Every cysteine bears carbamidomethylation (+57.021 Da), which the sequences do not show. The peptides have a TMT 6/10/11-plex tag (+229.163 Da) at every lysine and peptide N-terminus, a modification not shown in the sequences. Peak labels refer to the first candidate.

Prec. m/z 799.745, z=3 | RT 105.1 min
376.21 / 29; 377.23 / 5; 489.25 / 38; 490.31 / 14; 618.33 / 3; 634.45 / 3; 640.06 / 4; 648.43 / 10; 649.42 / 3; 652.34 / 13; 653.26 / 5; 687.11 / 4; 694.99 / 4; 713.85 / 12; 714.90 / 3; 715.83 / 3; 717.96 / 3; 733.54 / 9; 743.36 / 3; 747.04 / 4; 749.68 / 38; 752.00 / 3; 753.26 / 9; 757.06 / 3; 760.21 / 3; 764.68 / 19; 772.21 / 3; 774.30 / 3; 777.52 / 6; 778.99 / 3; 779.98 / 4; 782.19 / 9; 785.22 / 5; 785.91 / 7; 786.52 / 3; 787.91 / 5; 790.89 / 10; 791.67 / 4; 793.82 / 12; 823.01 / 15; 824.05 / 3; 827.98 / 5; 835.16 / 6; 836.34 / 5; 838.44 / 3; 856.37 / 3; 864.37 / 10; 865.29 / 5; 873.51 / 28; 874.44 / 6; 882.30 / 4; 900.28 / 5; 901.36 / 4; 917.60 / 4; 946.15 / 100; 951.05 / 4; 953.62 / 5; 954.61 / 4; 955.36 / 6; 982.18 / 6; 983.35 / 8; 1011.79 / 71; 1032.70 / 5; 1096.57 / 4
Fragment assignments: {"376.21": "y1", "489.25": "y2", "490.31": "y2 M+1", "648.43": "b10^2+", "652.34": "y3", "653.26": "y3 M+1", "713.85": "b11^2+", "749.68": "b12^2+", "753.26": "y4", "793.82": "precursor-18^3+", "823.01": "b13^2+", "864.37": "b14-18^2+", "873.51": "b14^2+", "946.15": "b15-18^2+", "1011.79": "b16^2+"}
Best hit: SWAFSDTEAAMAFTYLK
Confidence: 90%
Next best: nothing close
Modifications: only the fixed ones
Monoisotopic mass: 2396.2128 Da
Explained intensity: 63%
From protein: tRNA (34-2'-O)-methyltransferase regulator WDR6 (Wdr6, Q99ME2)
Location: 659-675
Protein's organism: Mus musculus
Observed mass: 2396.213 Da
Stretches of unproven order: S1-A10

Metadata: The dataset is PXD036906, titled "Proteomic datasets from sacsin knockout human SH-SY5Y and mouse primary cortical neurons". In terms of species, the sample is from Mus musculus. Proteins were digested with trypsin. MS/MS fragmentation: CID. The fragment scans are low resolution (about ±0.5 m/z).